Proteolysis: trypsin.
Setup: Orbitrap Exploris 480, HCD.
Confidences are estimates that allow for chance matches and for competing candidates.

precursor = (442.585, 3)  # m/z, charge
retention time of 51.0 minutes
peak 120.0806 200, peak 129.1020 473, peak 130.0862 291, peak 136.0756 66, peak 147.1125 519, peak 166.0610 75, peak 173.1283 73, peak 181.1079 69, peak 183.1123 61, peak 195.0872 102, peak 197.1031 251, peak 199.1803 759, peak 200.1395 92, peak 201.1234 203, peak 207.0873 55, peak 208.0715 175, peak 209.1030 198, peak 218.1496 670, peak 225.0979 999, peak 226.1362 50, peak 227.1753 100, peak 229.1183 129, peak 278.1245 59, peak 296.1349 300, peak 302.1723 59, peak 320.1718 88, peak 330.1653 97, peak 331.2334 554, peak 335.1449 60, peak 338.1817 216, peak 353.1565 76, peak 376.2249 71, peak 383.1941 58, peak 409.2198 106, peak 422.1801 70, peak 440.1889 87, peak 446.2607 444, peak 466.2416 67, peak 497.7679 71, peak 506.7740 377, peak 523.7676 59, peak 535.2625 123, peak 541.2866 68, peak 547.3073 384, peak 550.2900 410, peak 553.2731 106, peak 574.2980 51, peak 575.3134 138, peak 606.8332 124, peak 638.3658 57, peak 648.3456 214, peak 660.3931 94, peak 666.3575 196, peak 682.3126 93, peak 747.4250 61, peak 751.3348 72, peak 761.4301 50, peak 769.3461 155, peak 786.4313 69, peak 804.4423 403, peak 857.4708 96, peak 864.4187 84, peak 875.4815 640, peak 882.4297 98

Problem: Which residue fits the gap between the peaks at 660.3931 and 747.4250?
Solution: The peaks are 87.0319 apart, matching serine (S) with residue mass 87.0320.

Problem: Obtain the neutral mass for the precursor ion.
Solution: 1324.733 Da; that is (m/z − 1.00728) times 3.

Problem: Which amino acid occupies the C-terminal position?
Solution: Lysine, symbol K.

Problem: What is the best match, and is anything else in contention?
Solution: LISHAGSLTN[Deamidated]LAK - 99%

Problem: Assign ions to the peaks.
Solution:
y1: 147.1125
y2: 218.1496
y3: 331.2334
y4: 446.2607
y5: 547.3073
y6: 660.3931
y7: 747.4250
y8: 804.4423
y9: 875.4815
y10 2+: 506.7740
y11 2+: 550.2900
y12 2+: 606.8332
b2: 227.1753
b4 2+: 226.1362
b7: 666.3575
y1-H2O: 129.1020
y1-NH3: 130.0862
y2-H2O: 200.1395
y2-NH3: 201.1234
y8-H2O: 786.4313
y9-H2O: 857.4708
y10-H2O 2+: 497.7679
y11-H2O 2+: 541.2866
b7-H2O: 648.3456
b8-H2O: 761.4301
a2: 199.1803
a7: 638.3658
HA-CO internal: 181.1079
SH-CO internal: 197.1031
SH-H2O internal: 207.0873
HA internal: 209.1030
SH internal: 225.0979
N[Deamidated]L internal: 229.1183
SHA-H2O internal: 278.1245
SHA internal: 296.1349
SLT internal: 302.1723
ISH-H2O internal: 320.1718
LTN[Deamidated] internal: 330.1653
ISH internal: 338.1817
SHAG internal: 353.1565
ISHA internal: 409.2198

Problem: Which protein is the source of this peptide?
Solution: Nucleolar protein 56 (AXG93_2415s1090, A0A176VUP9), residues 355 to 367.

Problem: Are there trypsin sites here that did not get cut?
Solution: It has none.

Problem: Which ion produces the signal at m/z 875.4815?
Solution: The ion observed at m/z 875.4815 is y9. It represents the last 9 residues (AGSLTNLAK), charge 1+.